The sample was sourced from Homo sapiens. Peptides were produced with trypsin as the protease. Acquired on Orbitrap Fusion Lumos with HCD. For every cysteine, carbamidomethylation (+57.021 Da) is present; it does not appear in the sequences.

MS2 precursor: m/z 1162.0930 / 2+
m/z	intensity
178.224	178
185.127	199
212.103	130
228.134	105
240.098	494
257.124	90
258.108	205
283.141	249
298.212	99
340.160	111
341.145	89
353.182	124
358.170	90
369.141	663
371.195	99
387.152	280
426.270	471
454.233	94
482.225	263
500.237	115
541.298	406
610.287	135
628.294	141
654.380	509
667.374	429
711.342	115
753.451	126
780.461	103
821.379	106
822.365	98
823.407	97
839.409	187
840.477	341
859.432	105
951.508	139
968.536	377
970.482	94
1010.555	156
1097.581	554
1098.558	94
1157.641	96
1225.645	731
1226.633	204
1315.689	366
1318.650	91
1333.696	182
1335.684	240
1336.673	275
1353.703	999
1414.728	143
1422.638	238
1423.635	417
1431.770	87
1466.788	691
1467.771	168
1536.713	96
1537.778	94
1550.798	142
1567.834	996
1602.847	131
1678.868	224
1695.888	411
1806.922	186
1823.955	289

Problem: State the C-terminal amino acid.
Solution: The residue is arginine (R).

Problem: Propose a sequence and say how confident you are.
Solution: EQELQQTLQQEQSVLDQLR[+10.0083]
Probability correct: 0.99

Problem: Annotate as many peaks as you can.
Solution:
  185.127 y1
  240.098 b2-18
  257.124 QQ internal
  258.108 b2
  298.212 y2
  340.160 QQT-18 internal
  353.182 QEL-18 internal
  358.170 QQT internal
  369.141 b3-18
  371.195 QEL internal
  387.152 b3
  426.270 y3
  482.225 b4-18
  500.237 b4
  541.298 y4
  610.287 b5-18
  628.294 b5
  654.380 y5
  753.451 y6
  840.477 y7
  951.508 y8-17
  968.536 y8
  970.482 b8
  1097.581 y9
  1225.645 y10
  1335.684 y11-18
  1336.673 y11-17
  1353.703 y11
  1466.788 y12
  1550.798 y13-17
  1567.834 y13
  1678.868 y14-17
  1695.888 y14
  1806.922 y15-17
  1823.955 y15